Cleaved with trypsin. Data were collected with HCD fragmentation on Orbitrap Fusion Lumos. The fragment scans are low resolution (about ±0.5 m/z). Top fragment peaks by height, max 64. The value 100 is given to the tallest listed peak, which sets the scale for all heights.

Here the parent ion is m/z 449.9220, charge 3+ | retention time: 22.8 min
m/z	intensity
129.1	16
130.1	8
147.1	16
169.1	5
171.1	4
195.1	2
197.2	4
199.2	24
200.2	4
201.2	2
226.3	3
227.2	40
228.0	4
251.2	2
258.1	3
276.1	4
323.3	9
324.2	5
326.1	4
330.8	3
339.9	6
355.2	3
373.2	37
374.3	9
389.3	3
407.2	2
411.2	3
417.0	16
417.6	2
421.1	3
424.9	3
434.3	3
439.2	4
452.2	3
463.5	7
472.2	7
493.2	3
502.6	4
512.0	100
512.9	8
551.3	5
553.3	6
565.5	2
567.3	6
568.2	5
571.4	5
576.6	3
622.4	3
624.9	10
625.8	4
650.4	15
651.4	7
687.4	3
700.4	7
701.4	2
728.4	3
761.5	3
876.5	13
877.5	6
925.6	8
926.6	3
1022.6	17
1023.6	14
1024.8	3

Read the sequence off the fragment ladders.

The precursor's neutral mass is 1346.744 Da, given m/z 449.9220 and charge 3+.

With water plus a proton (19.018) as the starting point, the y ladder from the C-terminus reads:
y1 147.1: +128.1 = K/Q
y2 276.1: +129.0 = E
y3 373.2: +97.1 = P
y5 571.4: +198.2 = a mass that would fit P + T, or V + V
y6 700.4: +129.0 = E
y8 925.6: +225.2 = a mass that would fit K/Q + P
y9 1022.6: +97.0 = P
Subtract the last y ion from the whole peptide (MH+): 325.2 = an open gap

Reading from the N-terminal end, the b series starts at a proton (1.007):
b2 197.2: +196.2 = a mass that would fit P + V
b3 326.1: +128.9 = E
b ion 876.5: +550.4 = an open gap

Joining the ladders at b 876.5 and y 571.4: 99.1 = V
Joining the ladders at b 876.5 and y 373.2: 99.1 = V

What the steps support is (196.2 Da)EP(225.2 Da)EVVPE(K/Q); they leave the rest open.

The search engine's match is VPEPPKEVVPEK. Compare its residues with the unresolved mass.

VP accounts for the 196.2 gap (calc. 196.121).
PK accounts for the 225.2 gap (calc. 225.148).
Its calculated mass is 1346.745 Da, and the precursor gives 1346.744.

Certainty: very strong
Peak assignments: {"y1-H2O+": 129.1, "y1+": 147.1, "a2+": 169.1, "b2+": 197.2, "y2-H2O+": 258.1, "y2+": 276.1, "b3+": 326.1, "y3-H2O+": 355.2, "y3+": 373.2, "y3+ iso1": 374.3, "b7++": 389.3, "y11+++": 417.0, "y8++": 463.5, "y9++": 512.0, "y5+": 571.4, "y11++": 624.9, "y6+": 700.4, "y6+ iso1": 701.4, "b8+": 876.5, "b8+ iso1": 877.5, "y8+": 925.6, "y8+ iso1": 926.6, "y9+": 1022.6, "y9+ iso1": 1023.6}